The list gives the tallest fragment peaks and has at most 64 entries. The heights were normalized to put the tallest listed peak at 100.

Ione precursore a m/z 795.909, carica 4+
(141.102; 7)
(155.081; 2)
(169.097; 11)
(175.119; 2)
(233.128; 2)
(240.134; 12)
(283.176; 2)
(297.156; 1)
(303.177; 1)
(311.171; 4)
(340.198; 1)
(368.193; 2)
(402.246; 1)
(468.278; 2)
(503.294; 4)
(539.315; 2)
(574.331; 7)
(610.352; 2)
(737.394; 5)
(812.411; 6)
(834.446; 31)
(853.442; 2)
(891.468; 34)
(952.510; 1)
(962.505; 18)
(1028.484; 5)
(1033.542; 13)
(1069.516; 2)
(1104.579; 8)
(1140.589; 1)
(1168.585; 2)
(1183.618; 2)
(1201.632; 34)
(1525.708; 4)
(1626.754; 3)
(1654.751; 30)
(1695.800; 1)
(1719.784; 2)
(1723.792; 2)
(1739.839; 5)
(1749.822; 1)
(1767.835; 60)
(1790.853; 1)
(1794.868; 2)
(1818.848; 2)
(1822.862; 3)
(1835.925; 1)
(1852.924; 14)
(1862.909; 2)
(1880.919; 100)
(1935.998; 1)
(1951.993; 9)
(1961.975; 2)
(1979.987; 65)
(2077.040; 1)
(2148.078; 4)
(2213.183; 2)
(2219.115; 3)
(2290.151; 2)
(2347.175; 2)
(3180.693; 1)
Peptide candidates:
1) [TMTpro]-YAASDSEPERDELLVPAAAGPYATVQR [99%]
Mods: a TMTpro tag on the N-terminus
Molecular formula: C133[13C]7H219N35[15N]2O47
Calculated monoisotopic mass: 3179.6060 Da
Backbone bonds with an ion: 21 of 26
Organism: Rattus norvegicus
Precursor neutral mass: 3179.607 Da
Fragment matches: 141.102: internal PA-CO, 155.081: internal GP, 169.097: internal PA, 175.119: y1, 240.134: internal PAA, 297.156: internal AAGP, 303.177: y2, 311.171: internal PAAA, 368.193: internal PAAAG, 402.246: y3, 468.278: b1, 503.294: y4, 539.315: b2, 574.331: y5, 610.352: b3, 737.394: y6, 812.411: b5, 834.446: y7, 891.468: y8, 962.505: y9, 1028.484: b7, 1033.542: y10, 1104.579: y11, 1183.618: y12-H2O, 1201.632: y12, 1525.708: b11, 1626.754: a12, 1654.751: b12, 1739.839: a13, 1749.822: b13-H2O, 1767.835: b13, 1852.924: a14, 1862.909: b14-H2O, 1880.919: b14, 1951.993: a15, 1961.975: b15-H2O, 1979.987: b15, 2077.040: b16, 2148.078: b17, 2219.115: b18, 2290.151: b19, 2347.175: b20

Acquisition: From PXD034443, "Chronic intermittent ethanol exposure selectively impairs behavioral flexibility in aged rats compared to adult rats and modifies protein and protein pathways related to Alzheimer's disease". The biological material was derived from Rattus norvegicus. Experimental condition: material: hippocampus; time: aged (70 weeks old at start); tmt mix: ethanol gavage and water gavage rats; fraction: 15. For digestion, trypsin was used. Instrument for these spectra: Q Exactive HF.